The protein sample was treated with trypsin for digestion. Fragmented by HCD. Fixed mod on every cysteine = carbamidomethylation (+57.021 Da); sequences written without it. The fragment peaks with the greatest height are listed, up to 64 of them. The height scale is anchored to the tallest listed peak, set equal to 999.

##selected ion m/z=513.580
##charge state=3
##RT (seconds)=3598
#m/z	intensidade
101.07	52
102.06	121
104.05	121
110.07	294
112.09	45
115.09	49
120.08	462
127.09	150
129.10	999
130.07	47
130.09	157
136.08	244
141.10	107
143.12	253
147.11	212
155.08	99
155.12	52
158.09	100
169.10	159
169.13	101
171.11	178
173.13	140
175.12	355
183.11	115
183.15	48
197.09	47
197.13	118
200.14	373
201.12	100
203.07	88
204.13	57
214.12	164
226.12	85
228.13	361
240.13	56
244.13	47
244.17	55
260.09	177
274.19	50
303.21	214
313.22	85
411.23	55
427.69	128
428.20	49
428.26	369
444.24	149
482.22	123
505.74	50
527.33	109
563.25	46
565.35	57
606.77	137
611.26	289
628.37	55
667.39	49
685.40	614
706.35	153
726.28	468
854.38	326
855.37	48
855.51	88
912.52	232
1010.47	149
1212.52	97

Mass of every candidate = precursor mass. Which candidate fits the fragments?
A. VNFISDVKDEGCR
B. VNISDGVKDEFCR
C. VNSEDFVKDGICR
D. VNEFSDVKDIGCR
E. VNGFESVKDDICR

Chosen: B (VNISDGVKDEFCR). Matching b and y ions: 2 for A, 12 for B, 2 for C, 2 for D and 3 for E.

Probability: 99%
Matched peaks:
- immonium E, 102.06
- immonium R-NH3, 112.09
- immonium F, 120.08
- y1-NH3+, 158.09
- y1+, 175.12
- b2-NH3+, 197.09
- b2+, 214.12
- int SDG, 260.09
- y6++, 427.69
- y3+, 482.22
- y8++, 505.74
- y9++, 563.25
- y10++, 606.77
- y4+, 611.26
- y5+, 726.28
- y6+, 854.38
- y8+, 1010.47
- y10+, 1212.52